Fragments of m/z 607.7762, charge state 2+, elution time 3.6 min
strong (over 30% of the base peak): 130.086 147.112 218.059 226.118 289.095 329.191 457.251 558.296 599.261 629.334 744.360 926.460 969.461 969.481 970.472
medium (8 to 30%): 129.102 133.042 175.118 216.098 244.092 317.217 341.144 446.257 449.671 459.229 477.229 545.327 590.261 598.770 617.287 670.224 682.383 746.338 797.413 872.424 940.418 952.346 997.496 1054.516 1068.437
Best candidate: C(cam)GAEDHVEAVK (confidence 99%)
Modifications: carbamidomethylation on C1 | Error: -1.6 ppm | Matched intensity: 40% | Cleavages seen: 9 of 10 | Neutral mass: 1213.538 Da | Order not fixed by the main ion series: A9-V10
Marked peaks: 129.102 [y1-H2O], 130.086 [y1-NH3], 133.042 [a1], 147.112 [y1], 218.059 [b2], 289.095 [b3], 317.217 [y3], 446.257 [y4], 449.671 [b8 2+], 545.327 [y5], 598.770 [precursor-H2O 2+], 599.261 [precursor-NH3 2+], 670.224 [b6], 682.383 [y6], 797.413 [y7], 926.460 [y8], 997.496 [y9], 1054.516 [y10], 1068.437 [b10]

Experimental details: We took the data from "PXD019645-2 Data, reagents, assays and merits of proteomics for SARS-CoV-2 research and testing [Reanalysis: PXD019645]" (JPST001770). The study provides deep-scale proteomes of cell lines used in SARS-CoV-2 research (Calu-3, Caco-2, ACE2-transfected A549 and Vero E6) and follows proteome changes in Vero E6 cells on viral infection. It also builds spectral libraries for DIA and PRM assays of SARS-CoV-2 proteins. The proteins underwent trypsin digestion. The instrument was Orbitrap Fusion Lumos.